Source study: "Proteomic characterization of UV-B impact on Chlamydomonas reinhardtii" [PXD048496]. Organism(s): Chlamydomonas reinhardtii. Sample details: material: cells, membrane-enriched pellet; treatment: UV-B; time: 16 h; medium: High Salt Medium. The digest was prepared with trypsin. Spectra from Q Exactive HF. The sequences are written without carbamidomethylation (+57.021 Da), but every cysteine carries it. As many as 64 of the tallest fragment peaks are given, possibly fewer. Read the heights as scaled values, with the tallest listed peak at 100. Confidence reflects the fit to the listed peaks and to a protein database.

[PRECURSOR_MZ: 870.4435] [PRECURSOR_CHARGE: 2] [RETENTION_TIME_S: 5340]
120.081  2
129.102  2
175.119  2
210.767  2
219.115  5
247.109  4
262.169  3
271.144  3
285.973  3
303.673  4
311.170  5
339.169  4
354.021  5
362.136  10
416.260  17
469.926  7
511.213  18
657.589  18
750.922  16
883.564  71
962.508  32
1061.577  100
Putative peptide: M(ox)VDFGIVFQVGDGIAR
Probability correct: 90%
Close rivals: none
Mods: oxidation on M1
Formula: C78H122N20O23S
Calculated mass: 1738.8712 Da
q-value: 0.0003
Protein match: ATP synthase subunit alpha, chloroplastic (atpA, P26526)
Observed mass: 1738.872 Da
Stretches of unproven order: M1-V2, F4-I6, F8-D12, G13-A15
Explained peaks:
y1 175.119
y4 416.260
y9 962.508
y10 1061.577
b2 247.109
b3 362.136
a2 219.115
imm F 120.081